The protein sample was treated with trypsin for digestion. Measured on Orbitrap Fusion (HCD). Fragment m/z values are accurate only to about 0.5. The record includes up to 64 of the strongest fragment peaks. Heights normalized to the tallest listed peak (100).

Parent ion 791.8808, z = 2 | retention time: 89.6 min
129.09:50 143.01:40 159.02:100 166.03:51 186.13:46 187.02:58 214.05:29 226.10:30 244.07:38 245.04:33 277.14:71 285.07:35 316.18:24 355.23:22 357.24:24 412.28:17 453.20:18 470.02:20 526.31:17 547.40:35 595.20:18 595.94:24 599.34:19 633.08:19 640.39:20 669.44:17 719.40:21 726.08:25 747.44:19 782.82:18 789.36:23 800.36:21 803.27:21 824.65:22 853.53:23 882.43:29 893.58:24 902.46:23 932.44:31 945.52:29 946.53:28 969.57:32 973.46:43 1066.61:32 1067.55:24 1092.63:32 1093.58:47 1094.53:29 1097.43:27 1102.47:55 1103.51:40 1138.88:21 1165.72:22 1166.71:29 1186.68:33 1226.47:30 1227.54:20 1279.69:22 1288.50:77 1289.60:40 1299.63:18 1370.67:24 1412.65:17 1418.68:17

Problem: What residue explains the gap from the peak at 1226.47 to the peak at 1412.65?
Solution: Gap of 186.18 observed, consistent with residue mass 186.08 for tryptophan (W).

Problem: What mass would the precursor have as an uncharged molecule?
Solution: Take the m/z, subtract 1.00728, multiply what remains by 2, and you get 1581.747 Da.

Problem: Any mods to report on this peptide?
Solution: None to report.

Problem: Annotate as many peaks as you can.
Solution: y1 (166.03), y9 (1097.43), y10 (1226.47), y11 (1412.65), b3 (357.24), b5 (633.08), b6 (789.36), b7 (902.46), b8 (973.46), b9 (1102.47), b11 (1288.50), a2 (143.01), precursor-H2O(2+) (782.82), immonium W (159.02), b9 13C (1103.51), y10 13C (1227.54), b11 13C (1289.60)

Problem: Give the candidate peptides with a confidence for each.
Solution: GLWEFRLAEGEEF [99%]

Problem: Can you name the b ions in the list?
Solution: b3, b5, b6, b7, b8, b9 and b11.

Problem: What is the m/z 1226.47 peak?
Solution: That peak, m/z 1226.47, is y10: the last 10 residues (EFRLAEGEEF), charge 1+.